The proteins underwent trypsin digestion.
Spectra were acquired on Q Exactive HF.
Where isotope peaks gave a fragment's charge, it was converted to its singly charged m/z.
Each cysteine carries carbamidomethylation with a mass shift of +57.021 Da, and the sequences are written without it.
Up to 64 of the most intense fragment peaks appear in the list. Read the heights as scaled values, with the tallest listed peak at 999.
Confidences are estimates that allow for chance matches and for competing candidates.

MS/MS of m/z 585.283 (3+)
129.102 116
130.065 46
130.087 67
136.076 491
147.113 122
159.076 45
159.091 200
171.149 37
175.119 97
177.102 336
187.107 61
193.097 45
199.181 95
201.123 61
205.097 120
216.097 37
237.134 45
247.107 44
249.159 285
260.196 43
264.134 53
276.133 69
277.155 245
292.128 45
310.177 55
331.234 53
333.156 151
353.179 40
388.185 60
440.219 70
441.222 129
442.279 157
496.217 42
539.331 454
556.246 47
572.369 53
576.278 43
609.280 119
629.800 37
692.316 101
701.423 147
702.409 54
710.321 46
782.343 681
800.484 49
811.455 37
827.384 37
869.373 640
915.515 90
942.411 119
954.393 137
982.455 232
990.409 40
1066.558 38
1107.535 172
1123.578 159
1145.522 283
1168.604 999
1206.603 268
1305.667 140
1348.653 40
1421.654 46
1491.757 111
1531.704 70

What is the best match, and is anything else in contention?
GFQYIYLSPEDHER - near certain, 99%

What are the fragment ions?
136.076 imm Y, 175.119 y1, 177.102 a2, 205.097 b2, 333.156 b3, 440.219 int. YIY, 441.222 y3, 496.217 b4, 556.246 y4, 629.800 y10++, 782.343 y6, 869.373 y7, 982.455 y8, 1145.522 y9, 1421.654 y11, 1531.704 y12-H2O